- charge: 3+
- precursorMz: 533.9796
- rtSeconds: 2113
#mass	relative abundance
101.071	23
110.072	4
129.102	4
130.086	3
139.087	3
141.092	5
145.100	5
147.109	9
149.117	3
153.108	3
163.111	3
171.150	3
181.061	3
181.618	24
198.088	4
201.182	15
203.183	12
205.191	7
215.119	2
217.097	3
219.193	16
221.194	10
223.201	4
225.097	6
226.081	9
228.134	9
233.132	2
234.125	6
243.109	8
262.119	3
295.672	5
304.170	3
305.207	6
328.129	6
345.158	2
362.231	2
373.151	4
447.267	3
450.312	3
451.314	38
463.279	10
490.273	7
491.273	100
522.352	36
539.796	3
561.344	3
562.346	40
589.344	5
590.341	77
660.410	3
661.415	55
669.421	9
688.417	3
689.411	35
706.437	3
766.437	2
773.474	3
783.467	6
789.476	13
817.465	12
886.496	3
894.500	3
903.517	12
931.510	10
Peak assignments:
y1 +K[iTRAQ8plex]	451.314
y2 +A	522.352
y3 +F	669.421
y4 +N	783.467
b1 +[iTRAQ8plex]-E[Carbamidomethyl]	491.273
b2 +V	590.341
b3 +V	689.411
b4 +Q	817.465
b5 +N	931.510
y4-NH3	766.437
y5-NH3	894.500
a1	463.279
a2	562.346
a3	661.415
a4	789.476
a5	903.517
int(VQ)	228.134
int(QN)	243.109
int(NF)	262.119
Q immonium	101.071
Peptide call: [iTRAQ8plex]-E[Carbamidomethyl]VVQNFAK[iTRAQ8plex]
Reliability: fairly confident
Other candidates: n/a
Modifications: an iTRAQ 8-plex tag on the N-terminus, carbamidomethylation on E1 and an iTRAQ 8-plex tag on K8
Chemical formula: C58[13C]14H118N18[15N]2O20
Mass error: -4.5 ppm
Share of listed intensity explained: 68%
Bonds covered: 7 of 7
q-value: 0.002
Precursor neutral mass: 1598.917 Da
Residues whose order the peaks leave open: none

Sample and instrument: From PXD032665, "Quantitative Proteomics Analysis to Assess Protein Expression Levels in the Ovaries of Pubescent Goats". Sample origin: Capra hircus. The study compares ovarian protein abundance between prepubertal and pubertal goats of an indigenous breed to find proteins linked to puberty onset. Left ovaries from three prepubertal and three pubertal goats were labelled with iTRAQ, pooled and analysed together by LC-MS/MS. Sample details: strain: Anhui white goat; material: ovary; itraq mix: prepubertal and pubertal ovaries. Proteins were digested with trypsin. Analysis was carried out on Q Exactive HF.